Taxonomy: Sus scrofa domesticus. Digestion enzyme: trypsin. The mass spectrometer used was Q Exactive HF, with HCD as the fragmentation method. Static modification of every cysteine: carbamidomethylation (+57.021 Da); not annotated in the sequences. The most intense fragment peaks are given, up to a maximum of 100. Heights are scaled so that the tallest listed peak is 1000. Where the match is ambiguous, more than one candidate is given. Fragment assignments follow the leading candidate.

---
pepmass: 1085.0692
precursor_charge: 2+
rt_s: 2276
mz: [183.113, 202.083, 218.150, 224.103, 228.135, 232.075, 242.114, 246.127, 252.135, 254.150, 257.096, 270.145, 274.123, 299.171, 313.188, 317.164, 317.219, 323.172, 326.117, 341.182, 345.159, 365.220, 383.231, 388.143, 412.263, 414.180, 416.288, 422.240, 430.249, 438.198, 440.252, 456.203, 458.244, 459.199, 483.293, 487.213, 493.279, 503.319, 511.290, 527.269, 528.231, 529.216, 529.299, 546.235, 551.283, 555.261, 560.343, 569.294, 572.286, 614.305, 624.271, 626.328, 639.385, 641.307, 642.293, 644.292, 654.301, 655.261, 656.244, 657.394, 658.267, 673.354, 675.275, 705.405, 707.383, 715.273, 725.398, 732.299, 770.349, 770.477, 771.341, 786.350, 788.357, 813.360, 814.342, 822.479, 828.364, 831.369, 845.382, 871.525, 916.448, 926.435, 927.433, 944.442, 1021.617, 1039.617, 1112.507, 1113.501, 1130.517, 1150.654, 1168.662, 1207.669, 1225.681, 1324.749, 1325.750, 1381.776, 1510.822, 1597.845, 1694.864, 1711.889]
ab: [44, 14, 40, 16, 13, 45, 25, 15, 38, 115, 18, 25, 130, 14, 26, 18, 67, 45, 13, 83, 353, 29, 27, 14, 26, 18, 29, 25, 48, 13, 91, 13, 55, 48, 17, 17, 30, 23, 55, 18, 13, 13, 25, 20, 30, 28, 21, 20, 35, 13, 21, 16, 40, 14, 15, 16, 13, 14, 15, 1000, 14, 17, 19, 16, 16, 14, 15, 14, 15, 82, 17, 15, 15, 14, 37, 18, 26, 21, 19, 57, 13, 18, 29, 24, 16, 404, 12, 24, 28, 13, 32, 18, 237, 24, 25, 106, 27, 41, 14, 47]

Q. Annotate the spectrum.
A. 218.150: y2 | 317.219: y3 | 416.288: y4 | 503.319: y5 | 560.343: y6 | 657.394: y7 | 770.477: y8 | 871.525: y9 | 1039.617: y11 | 1168.662: y12 | 1225.681: y13 | 1324.749: y14 | 1381.776: y15 | 1510.822: y16 | 1597.845: y17 | 1711.889: y18 | 274.123: b2 | 345.159: b3 | 458.244: b4 | 572.286: b5 | 788.357: b7 | 845.382: b8 | 1130.517: b11 | 639.385: y7-H2O | 1150.654: y12-H2O | 1207.669: y13-H2O | 1694.864: y18-NH3 | 555.261: b5-NH3 | 641.307: b6-H2O | 642.293: b6-NH3 | 770.349: b7-H2O | 771.341: b7-NH3 | 828.364: b8-NH3 | 926.435: b9-H2O | 927.433: b9-NH3 | 1112.507: b11-H2O | 246.127: a2 | 317.164: a3 | 430.249: a4 | 202.083: internal-NS | 224.103: internal-PGS-H2O | 228.135: internal-IN | 232.075: internal-CA | 242.114: internal-PGS | 252.135: internal-PAT-H2O | 270.145: internal-PAT | 299.171: internal-AIN | 341.182: internal-PGSV | 383.231: internal-PATI | 440.252: internal-PGSVV | 511.290: internal-PGSVVA | 1325.750: y14 iso1

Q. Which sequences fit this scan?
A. ICAINSEGVGEPATIPGSVVAK, probability 99%

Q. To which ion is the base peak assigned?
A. m/z 657.394 is due to y7, that is, the last 7 residues (PGSVVAK), charge 1+.

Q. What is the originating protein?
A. Titin (A0A480SN35), residues 19853 to 19874 (other genes whose proteins hold it: 19).